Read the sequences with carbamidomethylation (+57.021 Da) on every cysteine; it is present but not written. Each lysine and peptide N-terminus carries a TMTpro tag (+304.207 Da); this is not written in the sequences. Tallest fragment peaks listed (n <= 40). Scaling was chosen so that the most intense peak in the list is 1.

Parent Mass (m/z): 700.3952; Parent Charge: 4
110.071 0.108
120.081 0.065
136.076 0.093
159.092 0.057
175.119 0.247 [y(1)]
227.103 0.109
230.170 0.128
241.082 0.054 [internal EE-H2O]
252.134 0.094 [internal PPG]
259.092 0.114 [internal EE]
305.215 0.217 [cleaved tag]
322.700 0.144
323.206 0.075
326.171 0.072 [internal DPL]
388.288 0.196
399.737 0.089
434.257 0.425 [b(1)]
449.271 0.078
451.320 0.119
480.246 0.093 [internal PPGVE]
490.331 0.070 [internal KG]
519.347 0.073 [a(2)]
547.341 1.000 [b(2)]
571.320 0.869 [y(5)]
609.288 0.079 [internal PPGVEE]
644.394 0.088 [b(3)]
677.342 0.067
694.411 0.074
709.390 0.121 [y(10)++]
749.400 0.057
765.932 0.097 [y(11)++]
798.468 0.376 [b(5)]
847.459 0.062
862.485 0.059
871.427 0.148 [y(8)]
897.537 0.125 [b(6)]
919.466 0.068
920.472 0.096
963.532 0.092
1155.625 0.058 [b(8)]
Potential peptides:
1) ELPPGVEELLNKGQDPLADR (very high, 99%)
Modifications: only the fixed ones
Calculated monoisotopic mass: 2797.5471 Da
Precursor error: +1.6 ppm
Intensity explained: 71%
Backbone bonds with an ion: 11 of 19
Precursor neutral mass: 2797.552 Da

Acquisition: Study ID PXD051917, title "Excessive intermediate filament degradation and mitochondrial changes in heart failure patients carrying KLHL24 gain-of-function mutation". The sample under study is from Homo sapiens. Proteins were subjected to digestion with trypsin. Instrument: Orbitrap Exploris 480; fragmentation: HCD.